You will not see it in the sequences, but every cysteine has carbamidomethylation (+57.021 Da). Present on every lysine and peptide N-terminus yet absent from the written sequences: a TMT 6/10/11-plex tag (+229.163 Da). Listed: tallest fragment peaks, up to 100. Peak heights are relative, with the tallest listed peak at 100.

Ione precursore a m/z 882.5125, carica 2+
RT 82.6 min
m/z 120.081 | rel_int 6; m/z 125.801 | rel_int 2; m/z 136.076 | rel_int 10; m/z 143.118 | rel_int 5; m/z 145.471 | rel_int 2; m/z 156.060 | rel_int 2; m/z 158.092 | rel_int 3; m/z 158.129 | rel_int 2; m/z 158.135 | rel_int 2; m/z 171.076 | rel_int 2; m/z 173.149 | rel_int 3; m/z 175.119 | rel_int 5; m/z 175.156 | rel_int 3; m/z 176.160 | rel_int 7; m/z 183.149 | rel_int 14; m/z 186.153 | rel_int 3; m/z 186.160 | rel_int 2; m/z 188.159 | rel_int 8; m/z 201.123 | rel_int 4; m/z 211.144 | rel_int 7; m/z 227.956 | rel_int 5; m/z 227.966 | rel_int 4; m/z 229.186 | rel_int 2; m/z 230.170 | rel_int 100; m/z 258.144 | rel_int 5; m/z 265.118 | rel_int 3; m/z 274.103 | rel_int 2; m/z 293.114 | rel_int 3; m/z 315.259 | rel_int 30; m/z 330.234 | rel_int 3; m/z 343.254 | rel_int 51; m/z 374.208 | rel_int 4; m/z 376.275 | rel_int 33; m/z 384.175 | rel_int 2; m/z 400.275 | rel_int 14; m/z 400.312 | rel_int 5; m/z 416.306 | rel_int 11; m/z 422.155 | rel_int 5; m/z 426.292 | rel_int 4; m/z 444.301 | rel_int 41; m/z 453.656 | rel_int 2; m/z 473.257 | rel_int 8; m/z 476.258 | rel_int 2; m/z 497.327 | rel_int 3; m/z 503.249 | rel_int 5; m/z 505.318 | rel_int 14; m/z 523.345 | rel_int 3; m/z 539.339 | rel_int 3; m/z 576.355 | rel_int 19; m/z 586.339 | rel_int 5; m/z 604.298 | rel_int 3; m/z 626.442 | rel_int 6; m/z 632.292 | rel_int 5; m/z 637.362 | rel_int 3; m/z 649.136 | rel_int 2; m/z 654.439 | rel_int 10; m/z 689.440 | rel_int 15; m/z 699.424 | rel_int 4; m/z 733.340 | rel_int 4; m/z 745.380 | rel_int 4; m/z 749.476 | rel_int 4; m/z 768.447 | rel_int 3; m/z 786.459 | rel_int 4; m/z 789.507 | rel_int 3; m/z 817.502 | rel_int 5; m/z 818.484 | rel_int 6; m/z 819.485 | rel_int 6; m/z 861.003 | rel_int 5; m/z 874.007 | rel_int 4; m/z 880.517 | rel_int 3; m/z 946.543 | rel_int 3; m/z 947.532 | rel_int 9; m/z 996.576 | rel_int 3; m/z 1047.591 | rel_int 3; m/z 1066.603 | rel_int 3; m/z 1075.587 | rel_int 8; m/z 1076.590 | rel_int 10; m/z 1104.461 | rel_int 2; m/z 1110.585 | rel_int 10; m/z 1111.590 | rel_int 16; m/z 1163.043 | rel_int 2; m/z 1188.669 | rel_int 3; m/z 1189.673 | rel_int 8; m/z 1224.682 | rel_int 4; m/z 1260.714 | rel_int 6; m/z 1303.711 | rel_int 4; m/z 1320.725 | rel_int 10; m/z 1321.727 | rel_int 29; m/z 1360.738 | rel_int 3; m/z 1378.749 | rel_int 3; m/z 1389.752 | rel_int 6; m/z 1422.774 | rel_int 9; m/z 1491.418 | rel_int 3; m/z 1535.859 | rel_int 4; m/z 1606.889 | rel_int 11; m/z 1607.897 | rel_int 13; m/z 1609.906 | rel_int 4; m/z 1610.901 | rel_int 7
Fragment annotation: [(376.28, "y1 +K"), (505.32, "y2 +Q(deam)"), (576.36, "y3 +A"), (689.44, "y4 +L"), (818.48, "y5 +E"), (947.53, "y6 +E"), (1110.59, "y7 +Y"), (1320.73, "y9 +PI"), (343.25, "b1 +L"), (444.30, "b2 +T"), (654.44, "b4 +PI"), (817.50, "b5 +Y"), (946.54, "b6 +E"), (1075.59, "b7 +E"), (1188.67, "b8 +L"), (426.29, "b2-H2O"), (523.35, "b3-H2O"), (315.26, "a1"), (416.31, "a2"), (626.44, "a4"), (789.51, "a5"), (1047.59, "a7"), (874.01, "p-NH3^2"), (374.21, "int(PIY)"), (422.16, "int(YEE)"), (503.25, "int(PIYE)"), (632.29, "int(PIYEE)"), (745.38, "int(PIYEEL)"), (136.08, "Y immonium"), (230.17, "intact tag"), (819.49, "y5 13C"), (1076.59, "b7 13C")]
Peptide: LTPIYEELAQ(deam)K
Estimated probability: 99%
Modified residues: deamidation on Q10 | Formula: C76[13C]8H136N14[15N]2O24 | Intensity explained: 58% | Cleavages seen: 9 of 10 | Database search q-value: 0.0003 | Protein match: Protein disulfide-isomerase (Q9TWZ1) | Species: Drosophila melanogaster | Measured neutral mass: 1763.010 Da | Stretches of unproven order: P3-I4

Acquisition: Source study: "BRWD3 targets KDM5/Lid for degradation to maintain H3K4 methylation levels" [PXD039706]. The sample was sourced from Drosophila melanogaster. The sample: material: embryos; time: 18-24 h after egg laying; extract: anti-HA immunoprecipitation; mixed conditions: BRWD3-HA IP and Oregon-R control IP, 3 replicates each. enzyme=trypsin. Measured on Orbitrap Fusion (HCD).